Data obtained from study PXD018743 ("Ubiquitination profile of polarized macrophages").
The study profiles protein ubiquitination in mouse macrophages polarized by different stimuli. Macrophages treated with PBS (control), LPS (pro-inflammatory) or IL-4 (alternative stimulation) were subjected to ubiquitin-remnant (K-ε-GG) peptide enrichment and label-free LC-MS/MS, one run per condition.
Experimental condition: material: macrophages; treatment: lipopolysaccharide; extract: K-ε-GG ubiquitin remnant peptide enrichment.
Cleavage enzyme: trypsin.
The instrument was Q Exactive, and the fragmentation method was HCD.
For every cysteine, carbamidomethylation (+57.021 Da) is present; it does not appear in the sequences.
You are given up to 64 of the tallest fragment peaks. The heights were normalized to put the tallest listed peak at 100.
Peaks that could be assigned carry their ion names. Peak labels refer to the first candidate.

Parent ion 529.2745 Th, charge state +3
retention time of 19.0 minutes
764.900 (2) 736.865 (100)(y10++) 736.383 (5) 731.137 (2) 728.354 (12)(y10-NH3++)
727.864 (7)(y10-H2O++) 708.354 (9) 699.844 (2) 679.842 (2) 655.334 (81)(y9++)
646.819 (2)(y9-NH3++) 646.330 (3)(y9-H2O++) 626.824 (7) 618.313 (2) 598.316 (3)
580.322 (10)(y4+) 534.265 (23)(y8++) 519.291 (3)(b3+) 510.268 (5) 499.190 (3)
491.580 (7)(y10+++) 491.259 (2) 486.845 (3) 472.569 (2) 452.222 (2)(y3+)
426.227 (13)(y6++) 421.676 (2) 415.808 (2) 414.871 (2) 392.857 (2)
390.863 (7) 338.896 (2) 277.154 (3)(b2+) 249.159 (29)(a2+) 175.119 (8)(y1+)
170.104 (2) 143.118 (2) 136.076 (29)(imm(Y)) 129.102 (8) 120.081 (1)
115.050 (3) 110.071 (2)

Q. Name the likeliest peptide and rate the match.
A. IYK[GG]TDRDKYNR
Posterior probability: 99%